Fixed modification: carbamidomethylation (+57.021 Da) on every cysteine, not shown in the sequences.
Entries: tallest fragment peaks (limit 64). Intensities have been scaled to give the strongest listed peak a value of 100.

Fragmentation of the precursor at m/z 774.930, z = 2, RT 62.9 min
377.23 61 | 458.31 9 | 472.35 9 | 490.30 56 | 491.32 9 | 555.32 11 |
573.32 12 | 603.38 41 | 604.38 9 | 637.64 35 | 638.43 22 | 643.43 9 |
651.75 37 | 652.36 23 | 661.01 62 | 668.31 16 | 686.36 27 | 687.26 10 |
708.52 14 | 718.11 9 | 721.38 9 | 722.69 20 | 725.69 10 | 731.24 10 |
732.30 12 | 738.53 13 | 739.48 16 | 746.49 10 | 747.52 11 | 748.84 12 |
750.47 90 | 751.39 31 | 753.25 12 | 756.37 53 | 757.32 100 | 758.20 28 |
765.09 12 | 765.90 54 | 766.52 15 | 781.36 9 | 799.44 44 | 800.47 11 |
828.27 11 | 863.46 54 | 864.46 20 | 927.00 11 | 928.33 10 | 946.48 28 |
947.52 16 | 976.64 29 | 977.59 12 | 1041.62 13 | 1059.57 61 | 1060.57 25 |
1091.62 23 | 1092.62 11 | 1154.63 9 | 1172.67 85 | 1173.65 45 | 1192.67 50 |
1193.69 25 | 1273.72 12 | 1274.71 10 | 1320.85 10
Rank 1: DLQTDLLFILTEK (very strong)
Calculated monoisotopic mass: 1547.8447 Da; Intensity explained: 67%; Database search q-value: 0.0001; Species: Chlamydomonas reinhardtii
What each peak is: y(3) (377.23); b(4) (458.31); y(4) (490.30); y(4)+i (491.32); b(5)-H2O (555.32); b(5) (573.32); y(5) (603.38); y(5)+i (604.38); y(11)^2 (661.01); b(6)-H2O (668.31); b(6) (686.36); b(6)+i (687.26); y(6) (750.47); y(6)+i (751.39); precursor-H2O^2 (765.90); b(7)-H2O (781.36); b(7) (799.44); b(7)+i (800.47); y(7) (863.46); y(7)+i (864.46); b(8) (946.48); b(8)+i (947.52); y(8) (976.64); y(8)+i (977.59); b(9)-H2O (1041.62); b(9) (1059.57); b(9)+i (1060.57); y(9) (1091.62); y(9)+i (1092.62); b(10)-H2O (1154.63); b(10) (1172.67); b(10)+i (1173.65); y(10) (1192.67); y(10)+i (1193.69); b(11) (1273.72); b(11)+i (1274.71); y(11) (1320.85)

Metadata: Source organism: Chlamydomonas reinhardtii. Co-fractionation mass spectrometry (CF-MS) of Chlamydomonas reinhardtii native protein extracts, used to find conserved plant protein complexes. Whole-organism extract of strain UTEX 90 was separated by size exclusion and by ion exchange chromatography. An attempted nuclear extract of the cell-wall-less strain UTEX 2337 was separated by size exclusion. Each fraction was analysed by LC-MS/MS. Conditions of this sample: run type: fraction series; material: whole cells; fraction: 50. The digestion used trypsin. Note that fragmentation was by CID. The fragment scans are low resolution (about ±0.5 m/z).